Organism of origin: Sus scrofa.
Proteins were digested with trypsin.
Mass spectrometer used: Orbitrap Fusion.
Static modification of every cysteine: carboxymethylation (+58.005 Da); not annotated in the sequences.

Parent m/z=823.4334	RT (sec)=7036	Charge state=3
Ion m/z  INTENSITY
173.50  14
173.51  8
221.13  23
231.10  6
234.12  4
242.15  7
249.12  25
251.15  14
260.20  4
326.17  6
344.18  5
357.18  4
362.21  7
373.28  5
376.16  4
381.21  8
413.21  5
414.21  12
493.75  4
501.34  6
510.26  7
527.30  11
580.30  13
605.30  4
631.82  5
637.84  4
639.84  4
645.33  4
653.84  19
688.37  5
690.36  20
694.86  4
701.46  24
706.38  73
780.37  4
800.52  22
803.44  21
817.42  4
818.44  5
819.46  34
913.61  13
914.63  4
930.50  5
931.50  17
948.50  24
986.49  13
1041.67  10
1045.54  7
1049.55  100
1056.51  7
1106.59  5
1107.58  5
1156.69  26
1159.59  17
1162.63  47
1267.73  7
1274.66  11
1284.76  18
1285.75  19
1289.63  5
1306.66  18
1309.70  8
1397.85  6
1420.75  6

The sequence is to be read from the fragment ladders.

With a charge of 3+, the precursor at m/z 823.4334 amounts to 2467.278 Da as a neutral molecule.

Starting from water plus a proton (19.018), the y series reads from the C-terminus:
y? 381.21: +362.19 = an unassigned stretch
y? 510.26: +129.05 = E
y? 706.38: +196.12 = a gap, perhaps P + V
y? 819.46: +113.08 = L/I
y? 948.50: +129.04 = E
y? 1049.55: +101.05 = T
y? 1162.63: +113.08 = L/I
y? 1309.70: +147.07 = F
Intact peptide (MH+) less the final y ion: 1158.59 = an unassigned stretch

Start at 1.007 (a proton) and follow the b series from the N-terminus:
b2 251.15: +250.14 = a gap, perhaps H + L/I
b3 414.21: +163.06 = Y
b4 527.30: +113.09 = L/I
b5 690.36: +163.06 = Y
b6 803.44: +113.08 = L/I
b7 931.50: +128.06 = Q
b8 1045.54: +114.04 = N
b9 1159.59: +114.05 = N
b10 1306.66: +147.07 = F

Together the steps give <gap 250.14>YLYLQNNFLTEL<gap 196.12>E<gap 362.19>, with each open stretch written as its mass. I and L are not distinguished.

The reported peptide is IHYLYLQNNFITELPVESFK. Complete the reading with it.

IH weighs 250.143, for the gap of 250.14.
PV weighs 196.121, for the gap of 196.12.
SFK weighs 362.195, for the gap of 362.19.
Whole peptide: calculated 2467.279 Da, measured 2467.278.

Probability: 99%
Explained peaks: int. TE = 231.10, int. LQ = 242.15, b2 = 251.15, int. PVE = 326.17, int. ITE = 344.18, y3 = 381.21, int. PVES = 413.21, b3 = 414.21, y4 = 510.26, b4 = 527.30, b9(2+) = 580.30, b10(2+) = 653.84, y6-H2O = 688.37, b5 = 690.36, y6 = 706.38, b6 = 803.44, y7 = 819.46, b15(2+) = 930.50, b7 = 931.50, y8 = 948.50, b8 = 1045.54, y9 = 1049.55, b9 = 1159.59, y10 = 1162.63, b10-NH3 = 1289.63, b10 = 1306.66, y11 = 1309.70
Probable second peptide in the scan: TFIQDQLVSLQILK, charge 2, m/z 823.48; its peaks: b2 = 249.12, y2 = 260.20, b3 = 362.21, y3 = 373.28, y4 = 501.34, b5 = 605.30, y6 = 701.46, y7 = 800.52, y8 = 913.61, y9 = 1041.67, y10 = 1156.69, y11 = 1284.76